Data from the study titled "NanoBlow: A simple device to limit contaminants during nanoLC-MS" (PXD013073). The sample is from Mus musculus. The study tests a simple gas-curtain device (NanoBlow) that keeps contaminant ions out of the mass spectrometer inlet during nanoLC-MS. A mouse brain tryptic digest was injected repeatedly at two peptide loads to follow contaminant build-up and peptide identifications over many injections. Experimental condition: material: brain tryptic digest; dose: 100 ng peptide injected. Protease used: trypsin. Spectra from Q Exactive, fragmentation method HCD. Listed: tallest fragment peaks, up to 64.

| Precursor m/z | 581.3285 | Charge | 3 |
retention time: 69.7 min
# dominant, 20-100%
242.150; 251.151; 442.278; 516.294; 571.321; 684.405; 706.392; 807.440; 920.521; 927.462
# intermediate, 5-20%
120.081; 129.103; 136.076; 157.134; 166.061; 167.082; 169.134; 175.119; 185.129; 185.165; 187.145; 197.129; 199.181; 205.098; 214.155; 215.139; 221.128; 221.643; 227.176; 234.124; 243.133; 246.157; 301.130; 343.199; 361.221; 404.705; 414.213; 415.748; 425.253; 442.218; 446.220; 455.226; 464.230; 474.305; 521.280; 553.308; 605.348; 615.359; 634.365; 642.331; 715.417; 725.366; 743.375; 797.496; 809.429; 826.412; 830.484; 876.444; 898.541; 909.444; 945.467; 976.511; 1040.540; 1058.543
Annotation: Y immonium at 136.076, int(PV-CO) at 169.134, y1 at 175.119, int(TL-CO) at 187.145, int(PV) at 197.129, int(LI-CO) at 199.181, int(TL) at 215.139, y4²⁺ at 221.643, int(LI) at 227.176, int(IE) at 243.133, y2 at 246.157, b2 at 251.151, int(HY) at 301.130, b3 at 414.213, y4-NH3 at 425.253, y4 at 442.278, b8-H2O²⁺ at 464.230, y5-H2O at 553.308, y5 at 571.321, b5 at 642.331, y6 at 684.405, b6-H2O at 725.366, b6 at 743.375, y7 at 797.496, b7-H2O at 826.412, y8 at 898.541, b8-H2O at 927.462, b8 at 945.467, b9-H2O at 1040.540, b9 at 1058.543
Putative peptide: IHYLDTTTLIEPVAR - 0.99
Modifications: none
Chemical formula: C79H128N20O24
Calculated mass: 1740.9410 Da
Backbone bonds with an ion: 11 of 14
Protein: Adapter molecule crk (Crk, Q64010)
Protein positions: 106-120
Organism: Mus musculus
Neutral mass: 1740.964 Da
Looks chimeric with: GAILTTMLVSR (2+, m/z 581.34): b3 at 242.150, y3 at 361.221, y4 at 474.305, y5 at 605.348, y6 at 706.392, y7 at 807.440, y8 at 920.521